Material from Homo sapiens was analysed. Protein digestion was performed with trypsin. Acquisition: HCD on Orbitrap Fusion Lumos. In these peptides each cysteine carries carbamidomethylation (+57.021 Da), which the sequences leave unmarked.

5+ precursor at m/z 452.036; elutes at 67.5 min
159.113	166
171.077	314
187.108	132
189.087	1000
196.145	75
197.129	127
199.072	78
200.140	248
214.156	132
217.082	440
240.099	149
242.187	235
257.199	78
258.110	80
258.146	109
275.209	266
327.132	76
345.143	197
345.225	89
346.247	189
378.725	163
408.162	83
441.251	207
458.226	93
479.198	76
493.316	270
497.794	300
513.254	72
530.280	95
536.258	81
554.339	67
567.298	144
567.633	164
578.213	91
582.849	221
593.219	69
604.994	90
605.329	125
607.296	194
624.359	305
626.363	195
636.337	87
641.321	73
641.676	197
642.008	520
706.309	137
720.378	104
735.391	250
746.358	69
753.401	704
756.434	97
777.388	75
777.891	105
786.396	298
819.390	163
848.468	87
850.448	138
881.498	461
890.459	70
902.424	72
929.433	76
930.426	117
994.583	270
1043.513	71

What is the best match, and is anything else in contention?
VSEQLKCCSGILKEMFAKK 0.99

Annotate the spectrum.
- 159.113: a2
- 187.108: b2
- 189.087: int. SE-CO
- 199.072: int. SE-H2O
- 200.140: int. AK
- 217.082: int. SE
- 240.099: int. EQ-H2O
- 242.187: int. LK
- 257.199: y2-H2O
- 258.110: int. EQ
- 258.146: int. KE
- 275.209: y2
- 327.132: int. SEQ-H2O
- 345.143: int. SEQ
- 346.247: y3
- 408.162: int. EMF
- 441.251: y7^2+
- 458.226: int. SEQL
- 479.198: int. EMFA
- 493.316: y4
- 497.794: y8^2+
- 530.280: int. QLKC
- 536.258: int. KEMF
- 554.339: y9^2+
- 567.298: y14^3+
- 567.633: y14^3+ M+1
- 582.849: y10^2+
- 604.994: y15^3+
- 605.329: y15^3+ M+1
- 624.359: y5
- 626.363: y11^2+
- 735.391: y6-H2O
- 753.401: y6
- 777.388: y13-H2O^2+
- 777.891: y13-H2O^2+ M+1
- 786.396: y13^2+
- 850.448: y14^2+
- 881.498: y7
- 994.583: y8

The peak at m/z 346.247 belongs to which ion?
m/z 346.247 is y3: the last 3 residues (AKK), charge 1+.

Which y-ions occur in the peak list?
y2, y3, y4, y5, y6, y7, y8, y9, y10, y11, y13, y14 and y15.

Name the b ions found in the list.
b2.